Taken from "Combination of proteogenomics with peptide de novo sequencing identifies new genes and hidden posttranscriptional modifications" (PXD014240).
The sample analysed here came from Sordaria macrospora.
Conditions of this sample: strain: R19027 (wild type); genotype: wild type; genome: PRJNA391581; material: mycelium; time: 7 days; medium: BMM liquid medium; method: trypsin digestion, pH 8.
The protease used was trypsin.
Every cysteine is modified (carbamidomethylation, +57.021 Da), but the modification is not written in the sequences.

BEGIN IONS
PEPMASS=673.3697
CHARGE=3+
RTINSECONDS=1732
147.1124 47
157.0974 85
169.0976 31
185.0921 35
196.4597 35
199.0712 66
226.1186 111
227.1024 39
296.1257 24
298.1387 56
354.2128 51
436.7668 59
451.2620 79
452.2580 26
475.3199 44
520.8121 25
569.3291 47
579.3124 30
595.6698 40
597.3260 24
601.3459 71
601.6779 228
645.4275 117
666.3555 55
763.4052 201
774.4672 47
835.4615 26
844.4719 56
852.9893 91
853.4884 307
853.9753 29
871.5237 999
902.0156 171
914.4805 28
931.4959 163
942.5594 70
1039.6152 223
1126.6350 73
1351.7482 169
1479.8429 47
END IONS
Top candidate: [+42.0106]-SSPPQKPQSPAPEAVSLKK
Estimated probability: 99%
Elemental formula: C89H148N24O29
Theoretical neutral mass: 2017.0844 Da
Error: +1.4 ppm
Matched intensity: 66%
Bond coverage: 12 of 18
Taxon: Sordaria macrospora
What each peak is: 147.1124: y1; 157.0974: internal SP-CO; 169.0976: internal PA; 185.0921: internal SP; 199.0712: b2-H2O; 226.1186: internal PQ; 227.1024: internal PE; 296.1257: b3-H2O; 298.1387: internal APE; 354.2128: internal PQK; 451.2620: internal PPQK; 475.3199: y4; 597.3260: internal PEAVSL; 601.3459: y17+++; 645.4275: y6; 666.3555: internal PQKPQS; 774.4672: y7; 844.4719: y16-NH3++; 852.9893: y16++; 871.5237: y8; 942.5594: y9; 1039.6152: y10; 1126.6350: y11; 1351.7482: y13; 1479.8429: y14